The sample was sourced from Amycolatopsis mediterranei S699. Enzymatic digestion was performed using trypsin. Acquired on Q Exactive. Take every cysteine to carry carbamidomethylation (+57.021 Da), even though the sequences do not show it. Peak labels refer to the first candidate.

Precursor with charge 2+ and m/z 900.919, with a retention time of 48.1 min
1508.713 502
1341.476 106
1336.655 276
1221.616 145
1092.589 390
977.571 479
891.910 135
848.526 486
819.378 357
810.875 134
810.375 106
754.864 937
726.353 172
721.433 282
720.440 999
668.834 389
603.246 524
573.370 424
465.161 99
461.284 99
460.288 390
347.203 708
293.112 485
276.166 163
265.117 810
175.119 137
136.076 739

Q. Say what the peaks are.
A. 175.12 -> y1 | 276.17 -> y2 | 347.20 -> y3 | 460.29 -> y4 | 573.37 -> y5 | 720.44 -> y6 | 848.53 -> y7 | 977.57 -> y8 | 1092.59 -> y9 | 1336.66 -> y11 | 668.83 -> y11 2+ | 726.35 -> y12 2+ | 1508.71 -> y13 | 754.86 -> y13 2+ | 819.38 -> y14 2+ | 293.11 -> b2 | 465.16 -> b4 | 810.38 -> y14-H2O 2+ | 810.88 -> y14-NH3 2+ | 265.12 -> a2 | 891.91 -> p-H2O 2+ | 136.08 -> imm. Y

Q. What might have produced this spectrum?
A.
1) YEGDDEDEKFLLATR, probability 99%

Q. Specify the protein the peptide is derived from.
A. Transcription elongation factor GreA (greA, A0A9R0P5M4), residues 99 to 113.

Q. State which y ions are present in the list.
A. y1, y2, y3, y4, y5, y6, y7, y8, y9, y11, y12, y13 and y14.